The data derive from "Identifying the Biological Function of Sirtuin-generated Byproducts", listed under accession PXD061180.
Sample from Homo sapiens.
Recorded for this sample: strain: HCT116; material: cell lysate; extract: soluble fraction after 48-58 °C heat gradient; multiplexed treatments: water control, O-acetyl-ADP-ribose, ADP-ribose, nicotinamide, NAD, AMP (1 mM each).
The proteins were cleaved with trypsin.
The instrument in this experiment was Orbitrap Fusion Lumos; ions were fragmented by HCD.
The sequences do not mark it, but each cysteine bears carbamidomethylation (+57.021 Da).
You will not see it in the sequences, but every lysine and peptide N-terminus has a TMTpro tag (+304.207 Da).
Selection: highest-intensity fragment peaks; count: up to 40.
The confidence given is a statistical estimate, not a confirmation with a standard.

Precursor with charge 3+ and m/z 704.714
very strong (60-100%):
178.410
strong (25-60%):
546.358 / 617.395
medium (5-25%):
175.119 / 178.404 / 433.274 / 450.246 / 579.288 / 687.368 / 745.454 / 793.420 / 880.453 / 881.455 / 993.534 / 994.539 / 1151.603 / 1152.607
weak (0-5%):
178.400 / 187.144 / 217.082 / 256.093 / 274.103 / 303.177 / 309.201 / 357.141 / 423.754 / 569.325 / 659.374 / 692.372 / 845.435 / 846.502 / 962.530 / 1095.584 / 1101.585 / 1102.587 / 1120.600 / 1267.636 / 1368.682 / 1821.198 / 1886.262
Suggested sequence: QLAQTDGTLSTLEFQR
Match confidence: 99%
Modified residues: only the fixed ones; Molecular formula: C85[13C]7H151N23[15N]2O31; Monoisotopic mass: 2111.1183 Da; Intensity explained: 43%; Protein: Charged multivesicular body protein 4a (CHMP4A, Q9BY43); Residues: 75-90; Measured neutral mass: 2111.120 Da
Interpreted peaks: y1+ at 175.119 | y2+ at 303.177 | y3+ at 450.246 | y4+ at 579.288 | y5+ at 692.372 | y6+ at 793.420 | y7+ at 880.453 | y8+ at 993.534 | y10+ at 1151.603 | b1+ at 433.274 | b2+ at 546.358 | b3+ at 617.395 | b4+ at 745.454 | b5+ at 846.502 | b8-H2O+ at 1101.585 | TD internal at 217.082 | TDG-H2O internal at 256.093 | TDG internal at 274.103